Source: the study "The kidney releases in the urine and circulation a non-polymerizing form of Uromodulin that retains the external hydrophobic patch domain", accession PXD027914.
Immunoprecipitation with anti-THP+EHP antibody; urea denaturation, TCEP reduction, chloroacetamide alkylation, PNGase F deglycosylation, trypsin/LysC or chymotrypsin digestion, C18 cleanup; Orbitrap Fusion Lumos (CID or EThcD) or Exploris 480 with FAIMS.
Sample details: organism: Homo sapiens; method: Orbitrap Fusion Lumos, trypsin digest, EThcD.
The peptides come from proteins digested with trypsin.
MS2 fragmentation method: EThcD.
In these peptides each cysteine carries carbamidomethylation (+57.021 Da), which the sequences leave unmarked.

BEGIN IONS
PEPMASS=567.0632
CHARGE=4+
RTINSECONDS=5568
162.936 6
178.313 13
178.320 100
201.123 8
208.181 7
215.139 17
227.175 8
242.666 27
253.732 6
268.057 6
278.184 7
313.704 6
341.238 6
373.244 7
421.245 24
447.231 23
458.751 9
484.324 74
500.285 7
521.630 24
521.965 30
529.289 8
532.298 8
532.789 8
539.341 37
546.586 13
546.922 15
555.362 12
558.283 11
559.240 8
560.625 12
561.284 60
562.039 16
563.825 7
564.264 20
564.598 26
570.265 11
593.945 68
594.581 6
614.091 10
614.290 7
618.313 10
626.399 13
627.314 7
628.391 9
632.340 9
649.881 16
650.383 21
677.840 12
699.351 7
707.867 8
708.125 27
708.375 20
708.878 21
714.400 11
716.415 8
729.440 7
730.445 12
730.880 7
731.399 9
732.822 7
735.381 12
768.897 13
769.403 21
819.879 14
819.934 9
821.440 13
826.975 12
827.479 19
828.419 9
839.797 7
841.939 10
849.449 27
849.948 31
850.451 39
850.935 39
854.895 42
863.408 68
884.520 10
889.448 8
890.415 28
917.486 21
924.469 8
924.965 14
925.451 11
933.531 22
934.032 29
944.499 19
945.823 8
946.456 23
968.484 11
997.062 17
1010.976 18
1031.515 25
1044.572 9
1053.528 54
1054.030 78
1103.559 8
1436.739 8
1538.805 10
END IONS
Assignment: YGYNVKPENVIGVSTLLKDR
How sure: high
Mods: none
Precursor mass error: +3.2 ppm
Cleavages seen: 8 of 19
Neutral mass: 2264.224 Da
Order not fixed by the main ion series: Y1-Y3, K6-P7, N9-S14, L16-K18, D19-R20
Peaks accounted for: 934.032 z17++ isotope | 933.531 z17++ | 769.403 c14++ | 708.878 b13-H2O++ isotope | 650.383 z12++ isotope | 708.375 b13-H2O++ | 827.479 z15++ isotope | 997.062 c18++ | 649.881 z12++ | 626.399 y5-H2O | 826.975 z15++ | 730.445 z6+H | 968.484 c8 | 714.400 z13++ | 884.520 y16++ | 628.391 z5 | 819.934 c15++ | 729.440 z6 | 614.290 c5 | 313.704 y5-H2O++